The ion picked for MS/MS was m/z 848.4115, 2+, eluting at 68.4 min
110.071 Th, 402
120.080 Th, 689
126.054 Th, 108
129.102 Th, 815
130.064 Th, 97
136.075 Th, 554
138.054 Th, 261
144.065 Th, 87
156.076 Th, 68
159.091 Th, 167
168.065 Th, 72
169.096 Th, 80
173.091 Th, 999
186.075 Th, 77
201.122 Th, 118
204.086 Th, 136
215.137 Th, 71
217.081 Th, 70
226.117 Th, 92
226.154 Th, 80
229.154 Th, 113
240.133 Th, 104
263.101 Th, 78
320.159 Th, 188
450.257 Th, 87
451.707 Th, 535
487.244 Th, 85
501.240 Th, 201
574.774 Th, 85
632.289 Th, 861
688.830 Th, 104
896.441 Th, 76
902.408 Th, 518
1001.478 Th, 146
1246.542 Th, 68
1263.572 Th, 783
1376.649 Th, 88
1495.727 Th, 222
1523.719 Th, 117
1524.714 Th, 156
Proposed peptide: HRGVYSSDVFDIFPG, confident, 99%
PTMs: none | Chemical formula: C78H110N20O23 | Bond coverage: 7 of 14 | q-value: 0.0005 | Species: Homo sapiens | Observed mass: 1694.808 Da | Order not shown by the fragments: H1-V4, Y5-D8, P14-G15
Fragment annotation: H immonium 110.07, F immonium 120.08, Y immonium 136.08, y(2) 173.09, int(FD) 263.10, y(3) 320.16, b(4) 450.26, b(8)^2 451.71, b(9)^2 501.24, b(10)^2 574.77, b(11)^2 632.29, b(12)^2 688.83, b(8) 902.41, b(9) 1001.48, b(11) 1263.57, b(12) 1376.65, a(13) 1495.73, b(13) 1523.72, b(13)+i 1524.71

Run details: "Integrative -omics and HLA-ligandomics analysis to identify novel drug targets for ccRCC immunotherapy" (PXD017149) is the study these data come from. Taxonomy: Homo sapiens. Conditions of this sample: material: tumor tissue; clinical group: clear cell renal cell carcinoma; extract: HLA class II peptides (Tü39 and L243 immunoprecipitation). Proteolytic digestion was not part of the sample preparation. Spectra were acquired by HCD fragmentation; the instrument was LTQ Orbitrap.